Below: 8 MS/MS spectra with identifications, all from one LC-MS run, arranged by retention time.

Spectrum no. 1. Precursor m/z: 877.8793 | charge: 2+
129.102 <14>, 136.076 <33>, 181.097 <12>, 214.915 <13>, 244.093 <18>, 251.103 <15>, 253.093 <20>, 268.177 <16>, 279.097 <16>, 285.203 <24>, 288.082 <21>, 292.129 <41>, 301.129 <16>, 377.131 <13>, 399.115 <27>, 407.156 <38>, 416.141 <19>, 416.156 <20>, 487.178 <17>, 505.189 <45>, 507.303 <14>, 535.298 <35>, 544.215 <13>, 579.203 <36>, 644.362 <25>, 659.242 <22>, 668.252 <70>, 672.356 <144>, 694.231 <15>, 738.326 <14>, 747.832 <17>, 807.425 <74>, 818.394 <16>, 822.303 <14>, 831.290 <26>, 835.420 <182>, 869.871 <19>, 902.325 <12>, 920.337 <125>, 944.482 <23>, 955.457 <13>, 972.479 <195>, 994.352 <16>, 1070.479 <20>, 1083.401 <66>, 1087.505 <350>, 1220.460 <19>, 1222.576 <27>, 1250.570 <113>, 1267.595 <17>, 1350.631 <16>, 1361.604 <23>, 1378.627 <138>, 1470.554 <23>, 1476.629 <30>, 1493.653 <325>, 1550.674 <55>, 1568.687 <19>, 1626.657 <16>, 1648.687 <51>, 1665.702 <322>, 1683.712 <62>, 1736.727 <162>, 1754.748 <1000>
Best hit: KRSYHYHDYQDGDA (very strong)
PTMs: none
Mass error: -0.2 ppm
Precursor neutral mass: 1753.744 Da
Labelled peaks:
129.102 <14> <?>, 136.076 <33> <immonium Y>, 181.097 <12> <?>, 214.915 <13> <?>, 244.093 <18> <y3-H2O+>, 251.103 <15> <int. SY>, 253.093 <20> <int. HD>, 268.177 <16> <b2-NH3+>, 279.097 <16> <int. DY>, 285.203 <24> <b2+>, 288.082 <21> <int. DGD>, 292.129 <41> <int. YQ>, 301.129 <16> <int. YH>, 377.131 <13> <y4+>, 399.115 <27> <?>, 407.156 <38> <int. DYQ>, 416.141 <19> <int. QDGD>, 416.156 <20> <int. YHD>, 487.178 <17> <y5-H2O+>, 505.189 <45> <y5+>, 507.303 <14> <a4+>, 535.298 <35> <b4+>, 544.215 <13> <int. HDYQ>, 579.203 <36> <?>, 644.362 <25> <a5+>, 659.242 <22> <?>, 668.252 <70> <y6+>, 672.356 <144> <b5+>, 694.231 <15> <?>, 738.326 <14> <b11-H2O++>, 747.832 <17> <?>, 807.425 <74> <a6+>, 818.394 <16> <b6-NH3+>, 822.303 <14> <?>, 831.290 <26> <?>, 835.420 <182> <b6+>, 869.871 <19> <?>, 902.325 <12> <y8-H2O+>, 920.337 <125> <y8+>, 944.482 <23> <a7+>, 955.457 <13> <b7-NH3+>, 972.479 <195> <b7+>, 994.352 <16> <?>, 1070.479 <20> <b8-NH3+>, 1083.401 <66> <y9+>, 1087.505 <350> <b8+>, 1220.460 <19> <y10+>, 1222.576 <27> <a9+>, 1250.570 <113> <b9+>, 1267.595 <17> <?>, 1350.631 <16> <a10+>, 1361.604 <23> <b10-NH3+>, 1378.627 <138> <b10+>, 1470.554 <23> <y12+>, 1476.629 <30> <b11-NH3+>, 1493.653 <325> <b11+>, 1550.674 <55> <b12+>, 1568.687 <19> <?>, 1626.657 <16> <y13+>, 1648.687 <51> <b13-NH3+>, 1665.702 <322> <b13+>, 1683.712 <62> <?>, 1736.727 <162> <?>, 1754.748 <1000> <parent+>

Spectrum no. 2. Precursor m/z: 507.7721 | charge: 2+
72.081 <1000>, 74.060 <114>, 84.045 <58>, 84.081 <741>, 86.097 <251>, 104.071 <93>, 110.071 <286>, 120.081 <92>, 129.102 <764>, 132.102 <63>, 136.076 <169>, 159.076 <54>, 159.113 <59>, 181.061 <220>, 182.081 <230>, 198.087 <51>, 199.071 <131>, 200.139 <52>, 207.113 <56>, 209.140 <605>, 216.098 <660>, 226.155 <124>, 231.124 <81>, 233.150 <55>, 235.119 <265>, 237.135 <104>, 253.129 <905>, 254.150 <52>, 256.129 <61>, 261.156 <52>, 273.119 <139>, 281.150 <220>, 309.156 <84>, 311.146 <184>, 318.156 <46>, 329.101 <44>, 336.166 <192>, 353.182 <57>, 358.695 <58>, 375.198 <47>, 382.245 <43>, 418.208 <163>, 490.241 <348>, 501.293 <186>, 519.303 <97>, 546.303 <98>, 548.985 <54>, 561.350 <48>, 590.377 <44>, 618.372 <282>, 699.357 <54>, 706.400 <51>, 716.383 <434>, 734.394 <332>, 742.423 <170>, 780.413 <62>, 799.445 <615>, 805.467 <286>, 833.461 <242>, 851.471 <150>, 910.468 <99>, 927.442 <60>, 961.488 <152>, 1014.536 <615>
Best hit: SQGPVKHVY (very strong)
PTMs: none
Mass error: +0.2 ppm
Precursor neutral mass: 1013.530 Da
Labelled peaks:
72.081 <1000> <immonium V>, 74.060 <114> <?>, 84.045 <58> <immonium Q-NH3>, 84.081 <741> <immonium K-NH3>, 86.097 <251> <?>, 104.071 <93> <?>, 110.071 <286> <immonium H>, 120.081 <92> <?>, 129.102 <764> <?>, 132.102 <63> <?>, 136.076 <169> <immonium Y>, 159.076 <54> <?>, 159.113 <59> <?>, 181.061 <220> <?>, 182.081 <230> <y1+>, 198.087 <51> <b2-H2O+>, 199.071 <131> <b2-NH3+>, 200.139 <52> <?>, 207.113 <56> <?>, 209.140 <605> <?>, 216.098 <660> <b2+>, 226.155 <124> <?>, 231.124 <81> <?>, 233.150 <55> <?>, 235.119 <265> <?>, 237.135 <104> <?>, 253.129 <905> <?>, 254.150 <52> <int. GPV>, 256.129 <61> <?>, 261.156 <52> <?>, 273.119 <139> <b3+>, 281.150 <220> <y2+>, 309.156 <84> <?>, 311.146 <184> <?>, 318.156 <46> <?>, 329.101 <44> <?>, 336.166 <192> <?>, 353.182 <57> <?>, 358.695 <58> <b7-H2O++>, 375.198 <47> <?>, 382.245 <43> <int. GPVK>, 418.208 <163> <y3+>, 490.241 <348> <?>, 501.293 <186> <?>, 519.303 <97> <?>, 546.303 <98> <y4+>, 548.985 <54> <?>, 561.350 <48> <int. PVKHV>, 590.377 <44> <?>, 618.372 <282> <?>, 699.357 <54> <?>, 706.400 <51> <a7+>, 716.383 <434> <b7-H2O+>, 734.394 <332> <b7+>, 742.423 <170> <y6+>, 780.413 <62> <?>, 799.445 <615> <y7+>, 805.467 <286> <a8+>, 833.461 <242> <b8+>, 851.471 <150> <?>, 910.468 <99> <?>, 927.442 <60> <?>, 961.488 <152> <?>, 1014.536 <615> <parent+>

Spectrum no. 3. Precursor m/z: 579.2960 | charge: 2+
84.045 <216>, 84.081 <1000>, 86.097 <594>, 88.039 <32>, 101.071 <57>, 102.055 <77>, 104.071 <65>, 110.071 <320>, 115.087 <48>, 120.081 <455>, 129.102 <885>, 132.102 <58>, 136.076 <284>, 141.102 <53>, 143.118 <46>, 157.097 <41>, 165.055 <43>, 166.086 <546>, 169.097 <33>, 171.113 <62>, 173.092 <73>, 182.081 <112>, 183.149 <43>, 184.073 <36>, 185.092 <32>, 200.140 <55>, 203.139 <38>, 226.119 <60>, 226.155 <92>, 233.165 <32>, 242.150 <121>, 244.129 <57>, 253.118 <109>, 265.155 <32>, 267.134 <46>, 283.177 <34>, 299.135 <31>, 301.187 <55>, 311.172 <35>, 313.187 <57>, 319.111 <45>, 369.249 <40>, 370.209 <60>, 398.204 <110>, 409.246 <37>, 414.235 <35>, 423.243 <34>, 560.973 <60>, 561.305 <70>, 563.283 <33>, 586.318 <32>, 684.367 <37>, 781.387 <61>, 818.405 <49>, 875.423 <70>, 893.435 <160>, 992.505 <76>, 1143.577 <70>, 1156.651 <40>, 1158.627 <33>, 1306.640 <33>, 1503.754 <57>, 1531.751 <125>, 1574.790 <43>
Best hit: KATPSTYSGVF (very strong)
PTMs: none
Mass error: +0.9 ppm
Precursor neutral mass: 1156.577 Da
Labelled peaks:
84.045 <216> <?>, 84.081 <1000> <immonium K-NH3>, 86.097 <594> <?>, 88.039 <32> <?>, 101.071 <57> <?>, 102.055 <77> <?>, 104.071 <65> <?>, 110.071 <320> <?>, 115.087 <48> <?>, 120.081 <455> <immonium F>, 129.102 <885> <?>, 132.102 <58> <?>, 136.076 <284> <immonium Y>, 141.102 <53> <?>, 143.118 <46> <?>, 157.097 <41> <?>, 165.055 <43> <?>, 166.086 <546> <y1+>, 169.097 <33> <?>, 171.113 <62> <?>, 173.092 <73> <?>, 182.081 <112> <?>, 183.149 <43> <?>, 184.073 <36> <?>, 185.092 <32> <?>, 200.140 <55> <b2+>, 203.139 <38> <?>, 226.119 <60> <int. SGV-H2O>, 226.155 <92> <?>, 233.165 <32> <?>, 242.150 <121> <?>, 244.129 <57> <int. SGV>, 253.118 <109> <?>, 265.155 <32> <y2+>, 267.134 <46> <?>, 283.177 <34> <b3-H2O+>, 299.135 <31> <?>, 301.187 <55> <b3+>, 311.172 <35> <?>, 313.187 <57> <?>, 319.111 <45> <?>, 369.249 <40> <?>, 370.209 <60> <?>, 398.204 <110> <?>, 409.246 <37> <?>, 414.235 <35> <?>, 423.243 <34> <?>, 560.973 <60> <?>, 561.305 <70> <?>, 563.283 <33> <?>, 586.318 <32> <b6+>, 684.367 <37> <?>, 781.387 <61> <?>, 818.405 <49> <b8-H2O+>, 875.423 <70> <b9-H2O+>, 893.435 <160> <b9+>, 992.505 <76> <b10+>, 1143.577 <70> <?>, 1156.651 <40> <?>, 1158.627 <33> <?>, 1306.640 <33> <?>, 1503.754 <57> <?>, 1531.751 <125> <?>, 1574.790 <43> <?>

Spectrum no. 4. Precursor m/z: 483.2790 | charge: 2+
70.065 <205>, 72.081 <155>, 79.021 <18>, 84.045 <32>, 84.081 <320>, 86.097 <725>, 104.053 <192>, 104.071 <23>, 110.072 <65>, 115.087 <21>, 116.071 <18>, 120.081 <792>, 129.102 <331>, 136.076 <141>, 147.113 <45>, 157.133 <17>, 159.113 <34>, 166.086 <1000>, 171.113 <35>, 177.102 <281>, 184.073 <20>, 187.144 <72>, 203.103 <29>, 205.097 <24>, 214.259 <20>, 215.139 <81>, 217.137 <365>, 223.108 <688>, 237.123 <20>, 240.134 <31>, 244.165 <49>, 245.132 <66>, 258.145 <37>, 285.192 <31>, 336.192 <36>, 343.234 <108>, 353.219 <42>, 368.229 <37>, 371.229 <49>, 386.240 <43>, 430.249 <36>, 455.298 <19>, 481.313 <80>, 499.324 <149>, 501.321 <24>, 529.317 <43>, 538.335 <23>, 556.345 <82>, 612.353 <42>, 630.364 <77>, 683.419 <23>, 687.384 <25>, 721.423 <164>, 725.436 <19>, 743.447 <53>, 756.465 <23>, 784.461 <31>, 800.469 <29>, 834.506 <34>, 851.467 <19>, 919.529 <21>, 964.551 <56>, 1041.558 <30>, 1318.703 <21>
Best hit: MIKGVTLGF (very strong)
PTMs: none
Mass error: +1.9 ppm
Precursor neutral mass: 964.543 Da
Labelled peaks:
70.065 <205> <?>, 72.081 <155> <immonium V>, 79.021 <18> <?>, 84.045 <32> <?>, 84.081 <320> <immonium K-NH3>, 86.097 <725> <immonium L/I>, 104.053 <192> <immonium M>, 104.071 <23> <?>, 110.072 <65> <?>, 115.087 <21> <?>, 116.071 <18> <?>, 120.081 <792> <immonium F>, 129.102 <331> <?>, 136.076 <141> <?>, 147.113 <45> <?>, 157.133 <17> <?>, 159.113 <34> <?>, 166.086 <1000> <y1+>, 171.113 <35> <int. LG>, 177.102 <281> <?>, 184.073 <20> <?>, 187.144 <72> <int. TL-CO>, 203.103 <29> <?>, 205.097 <24> <y2-H2O+>, 214.259 <20> <?>, 215.139 <81> <int. TL>, 217.137 <365> <a2+>, 223.108 <688> <y2+>, 237.123 <20> <?>, 240.134 <31> <int. GVT-H2O>, 244.165 <49> <?>, 245.132 <66> <b2+>, 258.145 <37> <int. GVT>, 285.192 <31> <int. KGV>, 336.192 <36> <y3+>, 343.234 <108> <?>, 353.219 <42> <?>, 368.229 <37> <?>, 371.229 <49> <int. GVTL>, 386.240 <43> <int. KGVT>, 430.249 <36> <b4+>, 455.298 <19> <?>, 481.313 <80> <?>, 499.324 <149> <?>, 501.321 <24> <a5+>, 529.317 <43> <b5+>, 538.335 <23> <?>, 556.345 <82> <?>, 612.353 <42> <b6-H2O+>, 630.364 <77> <b6+>, 683.419 <23> <?>, 687.384 <25> <?>, 721.423 <164> <y7+>, 725.436 <19> <b7-H2O+>, 743.447 <53> <b7+>, 756.465 <23> <?>, 784.461 <31> <?>, 800.469 <29> <b8+>, 834.506 <34> <y8+>, 851.467 <19> <?>, 919.529 <21> <?>, 964.551 <56> <?>, 1041.558 <30> <?>, 1318.703 <21> <?>

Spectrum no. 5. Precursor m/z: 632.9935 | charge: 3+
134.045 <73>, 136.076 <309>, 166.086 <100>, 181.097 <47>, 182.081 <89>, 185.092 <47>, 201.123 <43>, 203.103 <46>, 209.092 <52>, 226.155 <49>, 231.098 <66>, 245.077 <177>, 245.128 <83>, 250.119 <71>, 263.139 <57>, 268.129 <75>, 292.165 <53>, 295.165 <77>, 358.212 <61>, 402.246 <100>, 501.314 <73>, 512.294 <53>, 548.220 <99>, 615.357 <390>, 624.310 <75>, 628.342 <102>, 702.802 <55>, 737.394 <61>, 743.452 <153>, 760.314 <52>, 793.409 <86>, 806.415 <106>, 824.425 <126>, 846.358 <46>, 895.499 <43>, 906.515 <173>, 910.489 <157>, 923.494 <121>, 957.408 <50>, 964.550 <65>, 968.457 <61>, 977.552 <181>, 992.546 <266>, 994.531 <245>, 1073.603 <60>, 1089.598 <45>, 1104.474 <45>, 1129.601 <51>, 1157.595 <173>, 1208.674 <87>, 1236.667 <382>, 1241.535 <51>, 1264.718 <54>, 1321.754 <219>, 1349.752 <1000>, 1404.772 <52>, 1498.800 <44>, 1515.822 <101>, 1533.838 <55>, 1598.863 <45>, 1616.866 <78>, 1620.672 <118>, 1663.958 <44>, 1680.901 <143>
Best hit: FRKFHYLPFLPSTED (strong)
PTMs: none
Mass error: +0.9 ppm
Precursor neutral mass: 1895.959 Da
Labelled peaks:
134.045 <73> <y1+>, 136.076 <309> <immonium Y>, 166.086 <100> <?>, 181.097 <47> <?>, 182.081 <89> <?>, 185.092 <47> <?>, 201.123 <43> <?>, 203.103 <46> <?>, 209.092 <52> <?>, 226.155 <49> <?>, 231.098 <66> <?>, 245.077 <177> <y2-H2O+>, 245.128 <83> <?>, 250.119 <71> <?>, 263.139 <57> <?>, 268.129 <75> <?>, 292.165 <53> <?>, 295.165 <77> <?>, 358.212 <61> <int. LPF>, 402.246 <100> <?>, 501.314 <73> <?>, 512.294 <53> <?>, 548.220 <99> <y5+>, 615.357 <390> <?>, 624.310 <75> <?>, 628.342 <102> <?>, 702.802 <55> <?>, 737.394 <61> <?>, 743.452 <153> <?>, 760.314 <52> <?>, 793.409 <86> <?>, 806.415 <106> <?>, 824.425 <126> <?>, 846.358 <46> <?>, 895.499 <43> <?>, 906.515 <173> <?>, 910.489 <157> <?>, 923.494 <121> <?>, 957.408 <50> <?>, 964.550 <65> <a7+>, 968.457 <61> <?>, 977.552 <181> <?>, 992.546 <266> <b7+>, 994.531 <245> <?>, 1073.603 <60> <?>, 1089.598 <45> <b8+>, 1104.474 <45> <?>, 1129.601 <51> <?>, 1157.595 <173> <?>, 1208.674 <87> <a9+>, 1236.667 <382> <b9+>, 1241.535 <51> <?>, 1264.718 <54> <?>, 1321.754 <219> <a10+>, 1349.752 <1000> <b10+>, 1404.772 <52> <?>, 1498.800 <44> <?>, 1515.822 <101> <b12-H2O+>, 1533.838 <55> <b12+>, 1598.863 <45> <?>, 1616.866 <78> <b13-H2O+>, 1620.672 <118> <?>, 1663.958 <44> <?>, 1680.901 <143> <?>

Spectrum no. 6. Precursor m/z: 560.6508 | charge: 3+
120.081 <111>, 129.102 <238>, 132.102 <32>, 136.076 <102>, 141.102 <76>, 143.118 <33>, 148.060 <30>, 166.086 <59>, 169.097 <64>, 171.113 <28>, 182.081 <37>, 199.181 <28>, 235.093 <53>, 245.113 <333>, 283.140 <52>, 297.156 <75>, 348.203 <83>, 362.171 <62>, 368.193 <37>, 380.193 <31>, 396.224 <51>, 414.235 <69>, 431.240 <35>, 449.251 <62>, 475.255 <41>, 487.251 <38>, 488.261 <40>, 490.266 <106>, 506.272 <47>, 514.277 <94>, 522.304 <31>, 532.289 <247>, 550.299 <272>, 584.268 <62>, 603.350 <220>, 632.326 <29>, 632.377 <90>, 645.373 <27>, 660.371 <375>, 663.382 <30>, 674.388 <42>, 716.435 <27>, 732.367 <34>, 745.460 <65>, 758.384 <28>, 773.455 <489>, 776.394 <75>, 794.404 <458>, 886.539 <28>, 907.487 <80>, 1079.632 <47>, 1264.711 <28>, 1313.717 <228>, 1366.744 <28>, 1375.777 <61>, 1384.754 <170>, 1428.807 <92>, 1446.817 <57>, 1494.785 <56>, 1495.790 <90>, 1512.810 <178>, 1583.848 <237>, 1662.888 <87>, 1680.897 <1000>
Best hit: AVKDFVIIPLHTTPE (very strong)
PTMs: none
Mass error: +0.7 ppm
Precursor neutral mass: 1678.931 Da
Labelled peaks:
120.081 <111> <immonium F>, 129.102 <238> <?>, 132.102 <32> <?>, 136.076 <102> <?>, 141.102 <76> <b3-H2O++>, 143.118 <33> <a2+>, 148.060 <30> <y1+>, 166.086 <59> <?>, 169.097 <64> <?>, 171.113 <28> <b2+>, 182.081 <37> <?>, 199.181 <28> <?>, 235.093 <53> <?>, 245.113 <333> <y2+>, 283.140 <52> <?>, 297.156 <75> <?>, 348.203 <83> <int. PLH>, 362.171 <62> <int. DFV>, 368.193 <37> <?>, 380.193 <31> <?>, 396.224 <51> <b4-H2O+>, 414.235 <69> <b4+>, 431.240 <35> <?>, 449.251 <62> <int. PLHT>, 475.255 <41> <int. DFVI>, 487.251 <38> <?>, 488.261 <40> <?>, 490.266 <106> <int. VKDF>, 506.272 <47> <?>, 514.277 <94> <?>, 522.304 <31> <?>, 532.289 <247> <?>, 550.299 <272> <int. PLHTT>, 584.268 <62> <y5+>, 603.350 <220> <?>, 632.326 <29> <?>, 632.377 <90> <a6+>, 645.373 <27> <?>, 660.371 <375> <b6+>, 663.382 <30> <?>, 674.388 <42> <?>, 716.435 <27> <?>, 732.367 <34> <?>, 745.460 <65> <a7+>, 758.384 <28> <?>, 773.455 <489> <b7+>, 776.394 <75> <y7-H2O+>, 794.404 <458> <y7+>, 886.539 <28> <b8+>, 907.487 <80> <y8+>, 1079.632 <47> <?>, 1264.711 <28> <?>, 1313.717 <228> <?>, 1366.744 <28> <?>, 1375.777 <61> <?>, 1384.754 <170> <?>, 1428.807 <92> <?>, 1446.817 <57> <?>, 1494.785 <56> <?>, 1495.790 <90> <?>, 1512.810 <178> <?>, 1583.848 <237> <?>, 1662.888 <87> <?>, 1680.897 <1000> <?>

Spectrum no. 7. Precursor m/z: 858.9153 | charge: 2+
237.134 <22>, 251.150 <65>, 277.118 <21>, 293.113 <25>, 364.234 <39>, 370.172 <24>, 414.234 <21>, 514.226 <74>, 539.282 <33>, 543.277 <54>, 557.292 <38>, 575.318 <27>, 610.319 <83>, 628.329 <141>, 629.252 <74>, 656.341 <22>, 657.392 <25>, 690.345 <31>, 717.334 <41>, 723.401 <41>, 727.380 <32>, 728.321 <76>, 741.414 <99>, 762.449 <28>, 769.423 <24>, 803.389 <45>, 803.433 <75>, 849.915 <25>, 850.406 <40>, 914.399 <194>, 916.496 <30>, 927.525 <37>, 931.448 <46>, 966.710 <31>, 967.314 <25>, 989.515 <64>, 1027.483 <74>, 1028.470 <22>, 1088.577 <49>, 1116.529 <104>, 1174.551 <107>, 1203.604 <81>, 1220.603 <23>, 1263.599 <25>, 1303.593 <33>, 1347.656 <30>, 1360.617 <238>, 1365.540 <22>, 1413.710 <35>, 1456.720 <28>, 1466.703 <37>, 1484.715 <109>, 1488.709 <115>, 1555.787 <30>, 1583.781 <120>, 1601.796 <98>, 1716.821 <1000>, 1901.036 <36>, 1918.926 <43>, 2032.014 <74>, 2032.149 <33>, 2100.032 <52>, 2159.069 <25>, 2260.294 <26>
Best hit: DLKGEFIWVDGSHVD (very strong)
PTMs: none
Mass error: +0.3 ppm
Precursor neutral mass: 1715.816 Da
Labelled peaks:
237.134 <22> <int. HV>, 251.150 <65> <?>, 277.118 <21> <int. EF>, 293.113 <25> <?>, 364.234 <39> <?>, 370.172 <24> <y3+>, 414.234 <21> <b4+>, 514.226 <74> <y5+>, 539.282 <33> <?>, 543.277 <54> <b5+>, 557.292 <38> <?>, 575.318 <27> <?>, 610.319 <83> <?>, 628.329 <141> <?>, 629.252 <74> <y6+>, 656.341 <22> <?>, 657.392 <25> <?>, 690.345 <31> <b6+>, 717.334 <41> <?>, 723.401 <41> <?>, 727.380 <32> <?>, 728.321 <76> <y7+>, 741.414 <99> <?>, 762.449 <28> <?>, 769.423 <24> <?>, 803.389 <45> <?>, 803.433 <75> <b7+>, 849.915 <25> <parent-H2O++>, 850.406 <40> <parent-NH3++>, 914.399 <194> <y8+>, 916.496 <30> <?>, 927.525 <37> <?>, 931.448 <46> <?>, 966.710 <31> <?>, 967.314 <25> <?>, 989.515 <64> <b8+>, 1027.483 <74> <y9+>, 1028.470 <22> <?>, 1088.577 <49> <b9+>, 1116.529 <104> <?>, 1174.551 <107> <y10+>, 1203.604 <81> <b10+>, 1220.603 <23> <?>, 1263.599 <25> <?>, 1303.593 <33> <y11+>, 1347.656 <30> <b12+>, 1360.617 <238> <y12+>, 1365.540 <22> <?>, 1413.710 <35> <?>, 1456.720 <28> <a13+>, 1466.703 <37> <b13-H2O+>, 1484.715 <109> <b13+>, 1488.709 <115> <y13+>, 1555.787 <30> <a14+>, 1583.781 <120> <b14+>, 1601.796 <98> <y14+>, 1716.821 <1000> <parent+>, 1901.036 <36> <?>, 1918.926 <43> <?>, 2032.014 <74> <?>, 2032.149 <33> <?>, 2100.032 <52> <?>, 2159.069 <25> <?>, 2260.294 <26> <?>

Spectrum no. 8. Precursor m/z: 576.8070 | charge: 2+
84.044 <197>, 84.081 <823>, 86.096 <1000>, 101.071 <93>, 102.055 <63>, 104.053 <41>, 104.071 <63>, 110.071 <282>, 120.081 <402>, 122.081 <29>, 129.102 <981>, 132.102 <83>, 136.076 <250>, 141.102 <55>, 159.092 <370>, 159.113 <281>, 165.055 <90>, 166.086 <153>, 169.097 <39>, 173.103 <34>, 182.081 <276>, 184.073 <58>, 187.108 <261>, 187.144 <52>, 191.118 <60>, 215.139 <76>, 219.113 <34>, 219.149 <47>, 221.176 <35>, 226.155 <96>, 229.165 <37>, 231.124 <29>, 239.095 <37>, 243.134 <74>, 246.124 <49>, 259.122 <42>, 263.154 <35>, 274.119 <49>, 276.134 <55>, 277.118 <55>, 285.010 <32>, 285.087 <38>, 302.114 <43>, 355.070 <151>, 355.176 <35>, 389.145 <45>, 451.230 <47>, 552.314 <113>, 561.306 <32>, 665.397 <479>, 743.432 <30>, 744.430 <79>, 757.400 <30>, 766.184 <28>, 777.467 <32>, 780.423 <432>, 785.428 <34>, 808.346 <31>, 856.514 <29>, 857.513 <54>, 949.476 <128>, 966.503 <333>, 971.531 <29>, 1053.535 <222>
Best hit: VSWDIRTLY (very strong)
PTMs: none
Mass error: +1.7 ppm
Precursor neutral mass: 1151.599 Da
Labelled peaks:
84.044 <197> <?>, 84.081 <823> <?>, 86.096 <1000> <immonium L/I>, 101.071 <93> <?>, 102.055 <63> <?>, 104.053 <41> <?>, 104.071 <63> <?>, 110.071 <282> <?>, 120.081 <402> <?>, 122.081 <29> <?>, 129.102 <981> <?>, 132.102 <83> <?>, 136.076 <250> <immonium Y>, 141.102 <55> <?>, 159.092 <370> <immonium W>, 159.113 <281> <a2+>, 165.055 <90> <?>, 166.086 <153> <?>, 169.097 <39> <b2-H2O+>, 173.103 <34> <?>, 182.081 <276> <y1+>, 184.073 <58> <?>, 187.108 <261> <b2+>, 187.144 <52> <int. TL-CO>, 191.118 <60> <?>, 215.139 <76> <int. TL>, 219.113 <34> <?>, 219.149 <47> <?>, 221.176 <35> <?>, 226.155 <96> <?>, 229.165 <37> <?>, 231.124 <29> <?>, 239.095 <37> <?>, 243.134 <74> <?>, 246.124 <49> <int. SW-CO>, 259.122 <42> <?>, 263.154 <35> <?>, 274.119 <49> <int. SW>, 276.134 <55> <?>, 277.118 <55> <?>, 285.010 <32> <?>, 285.087 <38> <?>, 302.114 <43> <int. WD>, 355.070 <151> <?>, 355.176 <35> <b3-H2O+>, 389.145 <45> <int. SWD>, 451.230 <47> <?>, 552.314 <113> <y4+>, 561.306 <32> <?>, 665.397 <479> <y5+>, 743.432 <30> <?>, 744.430 <79> <?>, 757.400 <30> <b6+>, 766.184 <28> <?>, 777.467 <32> <?>, 780.423 <432> <y6+>, 785.428 <34> <?>, 808.346 <31> <?>, 856.514 <29> <?>, 857.513 <54> <?>, 949.476 <128> <y7-NH3+>, 966.503 <333> <y7+>, 971.531 <29> <b8+>, 1053.535 <222> <y8+>

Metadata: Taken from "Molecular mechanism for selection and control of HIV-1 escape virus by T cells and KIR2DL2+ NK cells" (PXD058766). Species in the dataset: Homo sapiens and Human immunodeficiency virus 1. The sample: strain: CD4.221-C*12:02; material: B lymphoblastoid cells; treatment: HIV-1 NL4-3 PolV472A infection; genotype: virus Pol V472A mutant; time: 3 days post infection; extract: HLA class I peptides (W6/32 immunoprecipitation); fraction: even fraction pool. No enzymatic digestion preceded the measurement of these peptides. Spectrometer: Q Exactive HF.